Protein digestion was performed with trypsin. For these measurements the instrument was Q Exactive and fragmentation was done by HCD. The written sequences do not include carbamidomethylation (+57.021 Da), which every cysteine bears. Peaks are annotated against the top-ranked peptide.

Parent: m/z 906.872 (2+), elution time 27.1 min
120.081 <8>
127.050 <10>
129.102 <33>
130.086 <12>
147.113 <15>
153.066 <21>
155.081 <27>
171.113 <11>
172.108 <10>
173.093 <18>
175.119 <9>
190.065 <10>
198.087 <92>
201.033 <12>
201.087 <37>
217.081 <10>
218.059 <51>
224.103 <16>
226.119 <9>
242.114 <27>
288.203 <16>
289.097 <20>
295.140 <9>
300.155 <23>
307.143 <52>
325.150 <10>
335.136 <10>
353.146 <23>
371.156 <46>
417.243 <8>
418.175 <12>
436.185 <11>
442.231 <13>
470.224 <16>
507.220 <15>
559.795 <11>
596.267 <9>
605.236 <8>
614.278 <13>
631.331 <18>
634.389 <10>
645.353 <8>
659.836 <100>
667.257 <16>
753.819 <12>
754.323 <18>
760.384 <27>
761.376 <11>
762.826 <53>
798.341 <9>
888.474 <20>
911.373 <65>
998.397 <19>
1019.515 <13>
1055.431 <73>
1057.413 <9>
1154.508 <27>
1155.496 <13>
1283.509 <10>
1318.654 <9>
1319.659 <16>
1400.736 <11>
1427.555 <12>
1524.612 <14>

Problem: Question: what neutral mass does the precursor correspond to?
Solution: 1811.729 Da, calculated as (m/z − 1.00728) × 2.

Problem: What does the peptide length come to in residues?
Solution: 17 residues in total.

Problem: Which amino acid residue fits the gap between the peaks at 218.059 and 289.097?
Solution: Gap 71.038: alanine (A), residue mass 71.037.

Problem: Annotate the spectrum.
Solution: 147.113 y1+, 307.143 y2+, 436.185 y3+, 507.220 y4+, 667.257 y5+, 911.373 y7+, 998.397 y8+, 1055.431 y9+, 1154.508 y10+, 762.826 y14++, 798.341 y15++, 218.059 b2+, 289.097 b3+, 129.102 y1-H2O+, 130.086 y1-NH3+, 418.175 y3-H2O+, 753.819 y14-H2O++, 754.323 y14-NH3++, 190.065 a2+, 224.103 PGS-H2O internal, 226.119 APG internal, 242.114 PGS internal, 371.156 PGSE internal, 470.224 PGSEV internal, 605.236 PFCAQ(+0.98) internal, 120.081 imm(F)

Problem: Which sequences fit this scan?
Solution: GCAPGSEVGSPFCAQ(+0.98)CK
How sure: 0.99

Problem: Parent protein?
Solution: Serotransferrin-1 (tf1, P80426), residues 484 to 500 (other genes whose proteins hold it: 6).